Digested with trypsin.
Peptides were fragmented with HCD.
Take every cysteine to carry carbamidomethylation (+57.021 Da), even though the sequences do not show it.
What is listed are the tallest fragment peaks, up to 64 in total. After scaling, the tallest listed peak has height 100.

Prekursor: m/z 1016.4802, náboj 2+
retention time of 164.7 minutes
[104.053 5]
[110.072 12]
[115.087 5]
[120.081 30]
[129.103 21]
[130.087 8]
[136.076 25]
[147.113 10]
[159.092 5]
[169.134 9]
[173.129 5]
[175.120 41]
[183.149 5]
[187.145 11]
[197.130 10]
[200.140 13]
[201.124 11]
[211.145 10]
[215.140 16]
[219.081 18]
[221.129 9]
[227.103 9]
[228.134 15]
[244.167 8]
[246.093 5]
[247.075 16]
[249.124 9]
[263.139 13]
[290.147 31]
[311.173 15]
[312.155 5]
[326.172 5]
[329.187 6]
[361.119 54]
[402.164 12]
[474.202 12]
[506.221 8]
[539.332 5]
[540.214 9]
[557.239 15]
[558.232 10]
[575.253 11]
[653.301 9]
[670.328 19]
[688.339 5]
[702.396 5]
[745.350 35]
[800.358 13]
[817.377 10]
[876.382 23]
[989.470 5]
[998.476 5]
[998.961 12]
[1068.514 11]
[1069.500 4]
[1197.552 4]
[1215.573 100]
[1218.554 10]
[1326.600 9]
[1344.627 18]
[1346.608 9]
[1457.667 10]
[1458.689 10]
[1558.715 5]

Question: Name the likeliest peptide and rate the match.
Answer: DMNLTLEPEIMPAATDN[Deamidated]R (99%)

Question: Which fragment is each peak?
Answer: 104.05 [immonium M], 175.12 [y1], 187.15 [int. LT-CO], 197.13 [int. LT-H2O], 200.14 [int. NL-CO], 215.14 [int. LT], 219.08 [a2], 227.10 [int. EP], 228.13 [int. NL], 246.09 [int. MN], 247.08 [b2], 290.15 [y2], 361.12 [b3], 474.20 [b4], 506.22 [y4], 557.24 [b5-H2O], 558.23 [b5-NH3], 575.25 [b5], 670.33 [b6-H2O], 688.34 [b6], 745.35 [y7], 800.36 [b7-NH3], 817.38 [b7], 876.38 [y8], 989.47 [y9], 1197.55 [y11-H2O], 1215.57 [y11], 1326.60 [y12-H2O], 1344.63 [y12]

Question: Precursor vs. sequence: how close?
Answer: Calculated m/z: 1016.4717; error: +8.3 ppm.